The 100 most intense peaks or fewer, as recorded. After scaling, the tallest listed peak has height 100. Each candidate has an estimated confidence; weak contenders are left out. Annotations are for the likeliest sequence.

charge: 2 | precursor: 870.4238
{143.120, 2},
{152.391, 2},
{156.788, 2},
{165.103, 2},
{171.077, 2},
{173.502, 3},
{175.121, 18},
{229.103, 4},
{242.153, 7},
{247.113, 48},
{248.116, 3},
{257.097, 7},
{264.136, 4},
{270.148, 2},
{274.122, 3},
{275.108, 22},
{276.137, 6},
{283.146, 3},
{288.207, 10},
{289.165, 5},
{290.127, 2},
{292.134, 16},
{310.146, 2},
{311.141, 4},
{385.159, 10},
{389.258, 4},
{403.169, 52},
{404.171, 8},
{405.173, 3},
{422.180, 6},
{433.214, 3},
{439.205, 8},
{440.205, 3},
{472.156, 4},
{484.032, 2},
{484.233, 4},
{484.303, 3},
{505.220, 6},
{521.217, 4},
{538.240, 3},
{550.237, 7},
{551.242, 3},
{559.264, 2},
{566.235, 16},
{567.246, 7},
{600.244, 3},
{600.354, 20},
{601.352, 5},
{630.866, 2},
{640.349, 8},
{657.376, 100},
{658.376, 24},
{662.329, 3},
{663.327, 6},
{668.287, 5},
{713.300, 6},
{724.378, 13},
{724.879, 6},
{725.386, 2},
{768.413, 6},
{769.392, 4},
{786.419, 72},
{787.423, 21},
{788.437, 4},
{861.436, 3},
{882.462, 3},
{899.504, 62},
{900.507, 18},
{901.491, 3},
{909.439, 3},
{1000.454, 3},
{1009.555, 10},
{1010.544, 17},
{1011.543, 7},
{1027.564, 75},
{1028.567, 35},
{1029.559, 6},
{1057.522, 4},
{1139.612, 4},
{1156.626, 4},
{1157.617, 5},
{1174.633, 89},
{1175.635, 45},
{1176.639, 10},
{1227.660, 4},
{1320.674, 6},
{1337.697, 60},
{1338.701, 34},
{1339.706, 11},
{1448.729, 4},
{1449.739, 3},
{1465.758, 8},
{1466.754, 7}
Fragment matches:
- y1, 175.121
- internal LQ, 242.153
- a2, 247.113
- a2 isotope, 248.116
- b2-H2O, 257.097
- internal QY-CO, 264.136
- b2, 275.108
- internal FQ, 276.137
- internal YF-CO, 283.146
- y2, 288.207
- internal QY, 292.134
- internal YF, 311.141
- b3-H2O, 385.159
- y3, 389.258
- b3, 403.169
- b3 isotope, 404.171
- b3 2nd isotope, 405.173
- internal QYF, 439.205
- internal QYF isotope, 440.205
- a4, 538.240
- b4, 566.235
- y5, 600.354
- y6-NH3, 640.349
- y6, 657.376
- y6 isotope, 658.376
- b5, 713.300
- y12-H2O++, 724.378
- y12-H2O++ isotope, 724.879
- y12-H2O++ 2nd isotope, 725.386
- y7-H2O, 768.413
- y7-NH3, 769.392
- y7, 786.419
- y7 isotope, 787.423
- p-H2O++, 861.436
- y8, 899.504
- y8 isotope, 900.507
- y9-H2O, 1009.555
- y9-NH3, 1010.544
- y9-NH3 isotope, 1011.543
- y9, 1027.564
- y9 isotope, 1028.567
- y10-H2O, 1156.626
- y10-NH3, 1157.617
- y10, 1174.633
- y10 isotope, 1175.635
- y10 2nd isotope, 1176.639
- y11-NH3, 1320.674
- y11, 1337.697
- y11 isotope, 1338.701
- y11 2nd isotope, 1339.706
- y12-NH3, 1448.729
- y12-NH3 isotope, 1449.739
- y12, 1465.758
- y12 isotope, 1466.754
Sequence: C(+58.01)LQYFQLEGPNTIR [99%]
Modifications: carboxymethylation on C1 | Elemental formula: C77H118N20O24S | Error: -1.0 ppm | Explained intensity: 88% | Bonds covered: 11 of 13 | Observed mass: 1738.833 Da | Order taken from the database: C1-L2, P10-N11

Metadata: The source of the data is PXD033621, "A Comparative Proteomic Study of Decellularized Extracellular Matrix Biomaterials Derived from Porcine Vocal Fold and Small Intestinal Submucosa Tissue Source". Material from Sus scrofa was analysed. Sample details: material: small intestinal submucosa; treatment: decellularized (commercial). Enzyme used for proteolysis: trypsin. The peptides were measured on Orbitrap Fusion.